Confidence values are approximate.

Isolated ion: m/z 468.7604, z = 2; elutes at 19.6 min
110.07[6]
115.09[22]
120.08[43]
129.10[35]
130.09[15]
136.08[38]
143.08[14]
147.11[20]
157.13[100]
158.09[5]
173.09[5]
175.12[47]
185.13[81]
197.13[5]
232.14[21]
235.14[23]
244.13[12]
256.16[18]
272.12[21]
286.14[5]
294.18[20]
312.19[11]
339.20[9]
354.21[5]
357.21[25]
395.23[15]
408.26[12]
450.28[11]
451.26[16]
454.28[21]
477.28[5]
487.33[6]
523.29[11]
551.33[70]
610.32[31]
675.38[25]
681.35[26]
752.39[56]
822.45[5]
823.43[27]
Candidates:
1. LAAASGATFK (99%)
PTMs: none; Elemental formula: C42H69N11O13; Calculated monoisotopic mass: 935.5076 Da; Mass error: -1.5 ppm; Bond coverage: 8 of 9
Fragment ions:
ion	m/z
int(AA-CO)	115.09
imm. F	120.08
y1-H2O	129.10
y1-NH3	130.09
int(AA)	143.08
y1	147.11
a2	157.13
int(AT)	173.09
b2	185.13
b3	256.16
y2	294.18
y3	395.23
y5	523.29
y6	610.32
y7	681.35
y8	752.39
y9	823.43

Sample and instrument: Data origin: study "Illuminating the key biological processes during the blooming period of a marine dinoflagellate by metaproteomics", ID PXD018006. The biological material was derived from Prorocentrum donghaiense. Sample details: material: cells (field phytoplankton); setting: coastal sea, dinoflagellate bloom area; extract: tryptic peptides, high-pH reversed-phase fraction. The digesting enzyme was trypsin. The instrument was Q Exactive HF, and the fragmentation method was HCD.